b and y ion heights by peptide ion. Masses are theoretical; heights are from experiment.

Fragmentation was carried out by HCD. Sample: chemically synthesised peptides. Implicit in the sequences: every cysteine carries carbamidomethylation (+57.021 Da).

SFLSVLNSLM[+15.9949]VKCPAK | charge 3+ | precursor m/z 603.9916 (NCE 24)
147.11 | 16 [y1]
235.11 | 521 [b2]
315.20 | 26 [y3]
348.19 | 146 [b3]
425.22 | 13 [y7^2+]
435.22 | 51 [b4]
475.23 | 25 [y4]
481.76 | 12 [y8^2+]
525.28 | 28 [y9^2+]
534.29 | 20 [b5]
582.30 | 193 [y10^2+]
603.33 | 17 [y5]
638.84 | 489 [y11^2+]
647.38 | 13 [b6]
688.38 | 260 [y12^2+]
731.89 | 999 [y13^2+]
788.43 | 938 [y14^2+]
848.45 | 6 [b8]
849.43 | 16 [y7]
861.97 | 6 [y15^2+]
962.52 | 8 [y8]
1049.55 | 12 [y9]
1163.59 | 8 [y10]

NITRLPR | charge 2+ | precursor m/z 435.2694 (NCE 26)
175.12 | 945 [y1]
228.13 | 999 [b2]
271.18 | 61 [y4^2+]
272.17 | 712 [y2]
299.69 | 35 [b5^2+]
321.71 | 245 [y5^2+]
329.18 | 114 [b3]
378.25 | 324 [y6^2+]
385.26 | 572 [y3]
485.28 | 524 [b4]
541.36 | 60 [y4]
598.37 | 439 [b5]
642.40 | 387 [y5]
695.42 | 394 [b6]

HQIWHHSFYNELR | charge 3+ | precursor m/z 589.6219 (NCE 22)
175.12 | 153 [y1]
266.12 | 401 [b2]
288.20 | 622 [y2]
417.25 | 119 [y3]
420.21 | 797 [b6^2+]
463.72 | 485 [b7^2+]
533.26 | 999 [y8^2+]
694.35 | 144 [y5]
694.83 | 231 [y10^2+]
702.35 | 529 [b5]
740.33 | 975 [b11^2+]
751.37 | 964 [y11^2+]
815.40 | 968 [y12^2+]
841.42 | 240 [y6]
928.45 | 815 [y7]

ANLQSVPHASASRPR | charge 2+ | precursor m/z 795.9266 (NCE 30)
175.12 | 228 [y1]
186.09 | 313 [b2]
272.17 | 331 [y2]
299.17 | 161 [b3]
489.77 | 689 [y9^2+]
539.30 | 219 [y10^2+]
582.82 | 78 [y11^2+]
646.84 | 84 [y12^2+]
703.39 | 204 [y13^2+]
744.41 | 77 [y7]
918.48 | 62 [b9]
978.52 | 999 [y9]
1164.62 | 70 [y11]
1319.68 | 100 [b13]

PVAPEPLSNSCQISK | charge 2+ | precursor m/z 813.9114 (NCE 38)
147.11 | 97 [y1]
197.13 | 999 [b2]
234.14 | 213 [y2]
268.17 | 465 [b3]
347.23 | 72 [y3]
365.22 | 31 [b4]
475.29 | 46 [y4]
494.26 | 63 [b5]
567.28 | 155 [y10^2+]
635.32 | 108 [y5]
680.33 | 28 [y12^2+]
722.35 | 136 [y6]
836.39 | 124 [y7]
923.43 | 393 [y8]
1036.51 | 120 [y9]
1133.56 | 545 [y10]
1262.60 | 50 [y11]
1359.66 | 185 [y12]
1430.69 | 63 [y13]

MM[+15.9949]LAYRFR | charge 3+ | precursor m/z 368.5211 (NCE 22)
175.12 | 19 [y1]
239.65 | 2 [y3^2+]
279.08 | 77 [b2]
321.18 | 18 [y4^2+]
322.19 | 13 [y2]
356.70 | 151 [y5^2+]
391.69 | 2 [b6^2+]
392.17 | 11 [b3]
413.24 | 937 [y6^2+]
486.76 | 999 [y7^2+]
641.35 | 3 [y4]
712.39 | 2 [y5]

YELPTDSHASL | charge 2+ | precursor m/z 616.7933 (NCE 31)
110.07 | 16 [H immonium]
132.10 | 11 [y1]
219.13 | 21 [y2]
293.11 | 999 [b2]
406.20 | 52 [b3]
414.20 | 200 [y8^2+]
427.23 | 71 [y4]
470.74 | 47 [y9^2+]
514.26 | 67 [y5]
629.29 | 55 [y6]
730.34 | 90 [y7]
827.39 | 732 [y8]
940.47 | 169 [y9]
1069.52 | 19 [y10]

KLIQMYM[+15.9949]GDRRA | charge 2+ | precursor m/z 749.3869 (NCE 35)
242.19 | 164 [b2]
246.16 | 186 [y2]
355.27 | 203 [b3]
402.26 | 999 [y3]
483.33 | 53 [b4]
572.26 | 50 [y9^2+]
614.37 | 99 [b5]
628.80 | 36 [y10^2+]
704.86 | 121 [b11^2+]
1096.52 | 79 [b9]